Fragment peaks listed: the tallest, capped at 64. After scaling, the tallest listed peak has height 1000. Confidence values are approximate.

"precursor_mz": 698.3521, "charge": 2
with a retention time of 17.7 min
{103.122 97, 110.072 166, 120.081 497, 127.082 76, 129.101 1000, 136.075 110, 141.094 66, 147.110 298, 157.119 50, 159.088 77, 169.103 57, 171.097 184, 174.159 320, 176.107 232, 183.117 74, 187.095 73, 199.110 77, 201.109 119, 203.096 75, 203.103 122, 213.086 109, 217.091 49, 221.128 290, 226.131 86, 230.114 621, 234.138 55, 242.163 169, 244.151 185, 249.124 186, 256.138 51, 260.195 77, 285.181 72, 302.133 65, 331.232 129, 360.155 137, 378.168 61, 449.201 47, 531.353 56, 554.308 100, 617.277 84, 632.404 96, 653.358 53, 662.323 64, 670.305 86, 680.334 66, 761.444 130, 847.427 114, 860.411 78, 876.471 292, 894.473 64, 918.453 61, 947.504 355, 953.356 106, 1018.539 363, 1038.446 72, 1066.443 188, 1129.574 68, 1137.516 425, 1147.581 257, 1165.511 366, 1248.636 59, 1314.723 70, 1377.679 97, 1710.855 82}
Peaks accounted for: 129.101 [y1-H2O]; 120.081 [imm(F)]; 1018.539 [y10]; 947.504 [y9]; 147.110 [y1]; 876.471 [y8]; 221.128 [a2]; 1147.581 [y11]; 249.124 [b2]; 360.155 [b3-H2O]; 761.444 [y7]; 331.232 [y3]; 632.404 [y6]; 260.195 [y2]; 1129.574 [y11-H2O]; 302.133 [int(TEA)]; 378.168 [b3]; 1248.636 [y12]; 531.353 [y5]; 449.201 [b4]
Proposed sequence: FTEAADETTVAIK
Assignment confidence: high
Error: -2.3 ppm; Intensity explained: 45%; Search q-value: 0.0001; Neutral mass: 1394.690 Da

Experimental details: Digestion: trypsin.